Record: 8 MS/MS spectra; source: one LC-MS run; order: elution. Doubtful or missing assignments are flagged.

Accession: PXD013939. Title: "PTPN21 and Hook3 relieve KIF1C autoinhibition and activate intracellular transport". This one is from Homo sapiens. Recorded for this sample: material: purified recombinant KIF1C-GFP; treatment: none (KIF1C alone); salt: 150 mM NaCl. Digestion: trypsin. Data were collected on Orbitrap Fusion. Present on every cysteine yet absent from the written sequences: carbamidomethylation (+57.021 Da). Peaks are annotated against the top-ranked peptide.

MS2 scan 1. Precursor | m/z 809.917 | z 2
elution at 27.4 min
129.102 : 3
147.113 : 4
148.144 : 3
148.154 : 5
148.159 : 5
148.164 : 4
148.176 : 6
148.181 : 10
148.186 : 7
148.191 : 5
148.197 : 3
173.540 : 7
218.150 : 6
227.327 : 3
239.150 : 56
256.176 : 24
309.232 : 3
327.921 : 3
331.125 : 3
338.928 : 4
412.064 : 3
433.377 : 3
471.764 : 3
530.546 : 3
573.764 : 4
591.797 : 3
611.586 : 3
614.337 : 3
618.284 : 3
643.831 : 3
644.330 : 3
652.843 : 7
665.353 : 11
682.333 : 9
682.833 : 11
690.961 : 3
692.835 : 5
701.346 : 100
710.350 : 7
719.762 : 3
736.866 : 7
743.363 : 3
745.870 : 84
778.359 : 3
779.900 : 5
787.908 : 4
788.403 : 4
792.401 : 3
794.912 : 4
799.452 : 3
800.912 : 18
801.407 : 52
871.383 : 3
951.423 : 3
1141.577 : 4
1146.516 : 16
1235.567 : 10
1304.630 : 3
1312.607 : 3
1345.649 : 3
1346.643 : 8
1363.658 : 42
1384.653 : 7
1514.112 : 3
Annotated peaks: y1 +K at 147.113, y2 +A at 218.150, y7 at 778.359, y12 at 1363.658, y12^2 at 682.333, b2 +VR at 256.176, b5 +PFN at 614.337, b11^2 at 643.831, b12^2 +D at 701.346, b13^2 +A at 736.866, y1-H2O at 129.102, y12-H2O at 1345.649, y12-NH3 at 1346.643, b2-NH3 at 239.150, b10-NH3 at 1141.577, b12-NH3 at 1384.653, b12-NH3^2 at 692.835, precursor-H2O^2 at 800.912, precursor-NH3^2 at 801.407, int SQD at 331.125, b11^2 M+1 at 644.330, y12^2 M+1 at 682.833
Top candidate: VRPFNARETSQDAK
Estimated confidence: 90%
Chemical formula: C68H111N23O23; Backbone bonds with an ion: 6 of 13; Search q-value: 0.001; Protein: Kinesin-like protein KIF1C (KIF1C, O43896); Species: Homo sapiens

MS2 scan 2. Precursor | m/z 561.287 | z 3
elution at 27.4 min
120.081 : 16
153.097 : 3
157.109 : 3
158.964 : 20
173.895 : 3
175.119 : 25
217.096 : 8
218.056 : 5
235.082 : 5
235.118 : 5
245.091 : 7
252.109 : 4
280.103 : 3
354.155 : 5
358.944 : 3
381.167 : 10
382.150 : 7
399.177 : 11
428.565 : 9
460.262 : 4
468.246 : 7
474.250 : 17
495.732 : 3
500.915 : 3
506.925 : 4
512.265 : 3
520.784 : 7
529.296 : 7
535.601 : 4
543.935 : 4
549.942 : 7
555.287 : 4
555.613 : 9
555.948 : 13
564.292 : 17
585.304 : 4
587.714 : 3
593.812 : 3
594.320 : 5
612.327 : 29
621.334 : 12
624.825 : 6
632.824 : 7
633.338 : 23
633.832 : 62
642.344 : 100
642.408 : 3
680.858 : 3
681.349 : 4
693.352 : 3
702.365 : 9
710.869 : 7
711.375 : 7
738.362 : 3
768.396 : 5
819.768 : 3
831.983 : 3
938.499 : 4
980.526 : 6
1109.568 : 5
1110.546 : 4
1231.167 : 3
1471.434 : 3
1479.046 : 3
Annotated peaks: y1 +R at 175.119, y3 +RE at 460.262, y8^2 at 529.296, y9^2 +E at 593.812, y10^2 +P at 642.344, y10^3 at 428.565, y11^2 +H at 710.869, y11^3 at 474.250, y12^3 +N at 512.265, b3 +FNH at 399.177, y1-H2O at 157.109, y8-NH3^2 at 520.784, y9-NH3^2 at 585.304, y10-H2O^2 at 633.338, y10-NH3^2 at 633.832, y11-NH3^2 at 702.365, b2-NH3 at 245.091, b3-H2O at 381.167, b3-NH3 at 382.150, precursor-H2O^3 at 555.287, precursor-NH3^3 at 555.613, int HP at 235.118, int NH at 252.109, immonium F at 120.081, precursor-NH3^3 M+1 at 555.948, y11^2 M+1 at 711.375
Top candidate: FNHPEQARLERER
Estimated confidence: 99%
Chemical formula: C71H112N26O22; Backbone bonds with an ion: 7 of 12; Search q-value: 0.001; Protein: Kinesin-like protein KIF1C (KIF1C, O43896); Species: Homo sapiens

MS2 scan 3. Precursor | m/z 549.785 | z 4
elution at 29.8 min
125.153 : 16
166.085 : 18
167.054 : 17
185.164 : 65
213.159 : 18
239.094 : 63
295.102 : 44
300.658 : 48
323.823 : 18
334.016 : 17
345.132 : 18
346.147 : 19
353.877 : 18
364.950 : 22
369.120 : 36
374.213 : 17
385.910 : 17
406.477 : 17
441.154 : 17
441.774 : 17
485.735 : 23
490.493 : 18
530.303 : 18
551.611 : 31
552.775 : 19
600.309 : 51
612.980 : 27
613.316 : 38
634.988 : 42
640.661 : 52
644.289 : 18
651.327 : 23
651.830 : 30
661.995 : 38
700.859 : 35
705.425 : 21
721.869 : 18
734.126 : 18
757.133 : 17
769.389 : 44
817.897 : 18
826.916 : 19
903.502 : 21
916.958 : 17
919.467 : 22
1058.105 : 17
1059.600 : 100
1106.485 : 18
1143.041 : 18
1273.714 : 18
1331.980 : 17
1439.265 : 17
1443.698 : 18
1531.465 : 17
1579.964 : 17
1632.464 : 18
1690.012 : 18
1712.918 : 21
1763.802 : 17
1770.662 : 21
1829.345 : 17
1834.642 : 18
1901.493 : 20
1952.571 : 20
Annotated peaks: y3 +QAR at 374.213, y5 +PE at 600.309, y5^2 at 300.658, y10^2 at 651.327, y11^2 +V at 700.859, y12^2 +H at 769.389, y15^3 +GKN at 612.980, y16^3 +M[Oxidation] at 661.995, b2 +IV at 213.159, y13-NH3^2 at 817.897, b12-NH3^2 at 721.869, a2 at 185.164, y15^3 M+1 at 613.316, y10^2 M+1 at 651.830
Top candidate: IVM[Oxidation]GKNHVFRFNHPEQAR
Estimated confidence: 90%
Chemical formula: C97H150N32O25S; Backbone bonds with an ion: 7 of 17; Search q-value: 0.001; Protein: Kinesin-like protein KIF1C (KIF1C, O43896); Species: Homo sapiens

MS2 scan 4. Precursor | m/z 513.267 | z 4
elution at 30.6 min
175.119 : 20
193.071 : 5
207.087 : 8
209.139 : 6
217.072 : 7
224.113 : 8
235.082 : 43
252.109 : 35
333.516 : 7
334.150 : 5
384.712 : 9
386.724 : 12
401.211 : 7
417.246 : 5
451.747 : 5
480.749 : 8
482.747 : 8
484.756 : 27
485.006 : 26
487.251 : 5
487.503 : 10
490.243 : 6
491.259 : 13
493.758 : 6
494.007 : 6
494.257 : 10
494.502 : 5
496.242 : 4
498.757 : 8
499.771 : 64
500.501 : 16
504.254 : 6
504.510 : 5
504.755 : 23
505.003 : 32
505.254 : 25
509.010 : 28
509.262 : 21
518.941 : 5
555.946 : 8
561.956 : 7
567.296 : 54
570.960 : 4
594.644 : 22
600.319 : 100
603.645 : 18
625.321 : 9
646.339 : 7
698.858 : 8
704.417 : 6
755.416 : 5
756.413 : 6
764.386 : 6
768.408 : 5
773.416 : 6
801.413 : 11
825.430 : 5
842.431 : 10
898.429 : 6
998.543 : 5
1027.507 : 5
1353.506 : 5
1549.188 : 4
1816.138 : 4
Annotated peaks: y1 +R at 175.119, y3 +LE at 417.246, y6^2 +QAR at 386.724, y8 +PE at 998.543, y8^2 at 499.771, y8^3 at 333.516, y10^2 +NH at 625.321, y11^2 +F at 698.858, y13^3 +FR at 567.296, y14^3 +V at 600.319, y15^4 +H at 484.756, b2 +NH at 252.109, b6 at 801.413, b6^2 at 401.211, y6-NH3 at 755.416, y8-NH3^2 at 491.259, b2-NH3 at 235.082, b3-NH3 at 334.150, b7-NH3 at 898.429, a2 at 224.113, a6 at 773.416, precursor-NH3^4 at 509.010, y15^4 M+1 at 485.006, precursor-NH3^4 M+1 at 509.262
Top candidate: NHVFRFNHPEQARLER
Estimated confidence: 99%
Chemical formula: C90H136N32O24; Backbone bonds with an ion: 9 of 15; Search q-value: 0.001; Protein: Kinesin-like protein KIF1C (KIF1C, O43896); Species: Homo sapiens

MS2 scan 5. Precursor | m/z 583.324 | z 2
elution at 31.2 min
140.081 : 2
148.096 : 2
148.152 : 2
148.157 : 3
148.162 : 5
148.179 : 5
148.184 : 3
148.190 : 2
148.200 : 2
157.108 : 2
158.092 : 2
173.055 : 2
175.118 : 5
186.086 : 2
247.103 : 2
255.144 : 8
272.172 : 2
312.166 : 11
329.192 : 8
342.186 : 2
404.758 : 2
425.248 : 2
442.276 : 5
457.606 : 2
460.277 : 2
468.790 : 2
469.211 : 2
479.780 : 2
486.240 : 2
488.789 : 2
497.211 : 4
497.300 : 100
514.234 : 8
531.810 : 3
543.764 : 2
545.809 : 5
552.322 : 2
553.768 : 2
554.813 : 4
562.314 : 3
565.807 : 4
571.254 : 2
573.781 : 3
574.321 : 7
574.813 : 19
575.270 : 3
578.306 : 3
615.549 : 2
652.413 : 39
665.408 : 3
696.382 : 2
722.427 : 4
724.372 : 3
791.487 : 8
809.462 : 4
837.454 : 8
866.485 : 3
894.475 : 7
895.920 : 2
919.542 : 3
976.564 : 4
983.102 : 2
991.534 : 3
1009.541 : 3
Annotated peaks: y1 +R at 175.118, y2 +P at 272.172, y6 at 722.427, y9 +GET at 1009.541, b8 at 894.475, b9 +P at 991.534, y1-H2O at 157.108, y1-NH3 at 158.092, y2-NH3 at 255.144, a8 at 866.485, precursor-H2O^2 at 574.321, precursor-NH3^2 at 574.813
Top candidate: RGETSLLHPR
Estimated confidence: 60%

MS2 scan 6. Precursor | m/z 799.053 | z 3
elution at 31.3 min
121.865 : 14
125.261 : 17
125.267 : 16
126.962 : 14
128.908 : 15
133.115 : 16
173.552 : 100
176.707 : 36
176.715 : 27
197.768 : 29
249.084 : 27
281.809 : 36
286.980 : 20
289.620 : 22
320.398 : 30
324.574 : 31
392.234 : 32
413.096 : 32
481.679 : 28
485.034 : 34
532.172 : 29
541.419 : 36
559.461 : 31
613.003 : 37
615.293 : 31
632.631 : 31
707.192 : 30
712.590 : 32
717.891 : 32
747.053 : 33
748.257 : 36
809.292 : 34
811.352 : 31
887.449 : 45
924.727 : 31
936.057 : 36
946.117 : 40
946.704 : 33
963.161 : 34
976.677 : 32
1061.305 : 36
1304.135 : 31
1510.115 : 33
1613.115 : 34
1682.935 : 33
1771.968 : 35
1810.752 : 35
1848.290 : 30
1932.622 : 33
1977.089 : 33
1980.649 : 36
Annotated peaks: nothing assigned
Top candidate: unidentified

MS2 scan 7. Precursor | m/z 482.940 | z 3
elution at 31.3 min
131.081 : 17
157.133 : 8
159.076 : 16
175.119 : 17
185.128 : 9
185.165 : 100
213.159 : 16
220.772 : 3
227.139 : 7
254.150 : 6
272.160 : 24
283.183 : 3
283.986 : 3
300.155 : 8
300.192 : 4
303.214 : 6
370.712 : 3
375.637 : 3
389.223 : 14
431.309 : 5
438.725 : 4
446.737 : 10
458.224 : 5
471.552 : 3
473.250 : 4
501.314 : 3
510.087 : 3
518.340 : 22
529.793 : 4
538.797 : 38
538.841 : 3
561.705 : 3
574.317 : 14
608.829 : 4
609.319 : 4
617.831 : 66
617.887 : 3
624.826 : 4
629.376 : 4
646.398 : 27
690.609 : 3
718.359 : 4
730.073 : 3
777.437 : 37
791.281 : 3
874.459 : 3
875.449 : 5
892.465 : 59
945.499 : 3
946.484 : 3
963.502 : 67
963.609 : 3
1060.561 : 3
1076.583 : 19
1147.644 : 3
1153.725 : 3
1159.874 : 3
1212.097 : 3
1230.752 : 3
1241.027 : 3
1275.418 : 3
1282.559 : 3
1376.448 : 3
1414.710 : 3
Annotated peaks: y1 +R at 175.119, y2 +K at 303.214, y3 +K at 431.309, y4 +S at 518.340, y5 +Q at 646.398, y6 +M at 777.437, y6^2 at 389.223, y7 +D at 892.465, y7^2 at 446.737, y8 +A at 963.502, y9 +L at 1076.583, y9^2 at 538.797, y10^2 +A at 574.317, y11^2 +S at 617.831, b2 +VI at 213.159, b3 +S at 300.192, y4-NH3 at 501.314, y5-NH3 at 629.376, y7-H2O at 874.459, y8-H2O at 945.499, y8-NH3 at 946.484, y8-H2O^2 at 473.250, y9-H2O^2 at 529.793, y11-H2O^2 at 608.829, y11-NH3^2 at 609.319, a2 at 185.165, int SA-CO at 131.081, int AL-CO at 157.133, int SA at 159.076, int AL at 185.128, int ISA-H2O at 254.150, int ISA at 272.160, int LAD at 300.155
Top candidate: VISALADMQSKKR
Estimated confidence: 99%
Chemical formula: C61H111N19O19S; Backbone bonds with an ion: 11 of 12; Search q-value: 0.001; Protein: Kinesin-like protein KIF1C (KIF1C, O43896); Species: Homo sapiens

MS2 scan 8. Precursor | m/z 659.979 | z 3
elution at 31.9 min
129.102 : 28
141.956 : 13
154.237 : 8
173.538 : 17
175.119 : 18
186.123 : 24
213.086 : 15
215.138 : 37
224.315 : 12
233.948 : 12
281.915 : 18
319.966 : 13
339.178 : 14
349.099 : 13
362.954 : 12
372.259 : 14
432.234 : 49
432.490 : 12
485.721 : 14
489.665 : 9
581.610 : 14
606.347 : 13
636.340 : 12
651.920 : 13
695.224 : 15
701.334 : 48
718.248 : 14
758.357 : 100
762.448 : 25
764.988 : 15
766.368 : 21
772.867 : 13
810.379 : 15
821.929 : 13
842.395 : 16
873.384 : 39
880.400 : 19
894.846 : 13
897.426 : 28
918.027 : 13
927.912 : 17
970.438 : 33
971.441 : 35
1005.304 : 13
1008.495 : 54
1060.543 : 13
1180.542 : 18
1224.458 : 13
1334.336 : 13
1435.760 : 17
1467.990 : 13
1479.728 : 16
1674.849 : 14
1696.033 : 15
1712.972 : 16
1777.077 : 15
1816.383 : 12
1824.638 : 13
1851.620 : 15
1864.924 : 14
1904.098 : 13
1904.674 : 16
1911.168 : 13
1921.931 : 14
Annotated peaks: y1 +R at 175.119, y3 +AW at 432.234, y6 +PGD at 701.334, y7 +G at 758.357, y8 +D at 873.384, y9 +P at 970.438, y9^2 at 485.721, b7 at 880.400, b8 +K at 1008.495, a2 at 215.138, y9 M+1 at 971.441
Top candidate: ELCRTYGKPDGPGDAWR
Estimated confidence: 90%
Chemical formula: C85H128N26O27S; Backbone bonds with an ion: 7 of 16; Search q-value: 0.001; Protein: Kinesin-like protein KIF1C (KIF1C, O43896); Species: Homo sapiens